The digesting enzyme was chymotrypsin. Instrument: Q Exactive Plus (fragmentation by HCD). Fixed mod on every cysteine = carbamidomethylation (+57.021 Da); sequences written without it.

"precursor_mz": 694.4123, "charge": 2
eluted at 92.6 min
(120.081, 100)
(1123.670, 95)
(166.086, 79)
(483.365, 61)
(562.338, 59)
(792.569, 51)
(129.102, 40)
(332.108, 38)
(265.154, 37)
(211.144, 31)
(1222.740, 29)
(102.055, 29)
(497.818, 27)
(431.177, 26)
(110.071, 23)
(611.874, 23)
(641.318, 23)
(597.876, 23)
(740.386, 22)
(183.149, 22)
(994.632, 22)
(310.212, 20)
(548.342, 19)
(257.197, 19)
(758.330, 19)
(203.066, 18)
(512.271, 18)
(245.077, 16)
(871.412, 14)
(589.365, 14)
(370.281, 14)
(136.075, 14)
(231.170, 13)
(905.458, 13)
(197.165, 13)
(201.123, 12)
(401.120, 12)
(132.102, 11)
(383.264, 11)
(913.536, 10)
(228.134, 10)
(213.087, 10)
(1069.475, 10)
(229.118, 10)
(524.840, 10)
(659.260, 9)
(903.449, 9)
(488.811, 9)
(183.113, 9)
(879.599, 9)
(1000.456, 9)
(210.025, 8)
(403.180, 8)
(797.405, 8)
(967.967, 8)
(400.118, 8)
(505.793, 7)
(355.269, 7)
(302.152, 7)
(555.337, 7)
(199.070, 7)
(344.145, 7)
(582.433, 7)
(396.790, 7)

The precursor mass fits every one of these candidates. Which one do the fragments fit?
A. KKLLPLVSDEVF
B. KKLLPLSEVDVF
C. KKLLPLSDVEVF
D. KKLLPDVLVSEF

A: KKLLPLVSDEVF.

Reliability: almost certain
Labelled peaks:
166.086,y1
265.154,y2
905.458,y8
257.197,b2
370.281,b3
483.365,b4
792.569,b7
396.790,b7(2+)
879.599,b8
994.632,b9
497.818,b9(2+)
1123.670,b10
562.338,b10(2+)
1222.740,b11
611.874,b11(2+)
488.811,b9-18(2+)
183.149,internal LP-28
201.123,internal EV-28
203.066,internal SD
211.144,internal LP
229.118,internal EV
245.077,internal DE
310.212,internal PLV
332.108,internal SDE
344.145,internal DEV
355.269,internal KLL
431.177,internal VSDE
512.271,internal PLVSD
102.055,immonium E
120.081,immonium F
Further peaks fit a co-eluting peptide: SGEQAGEVLESAVL (2+), giving y1 132.102, y2 231.170, b7 659.260, b8 758.330, b9 871.412, b10 1000.456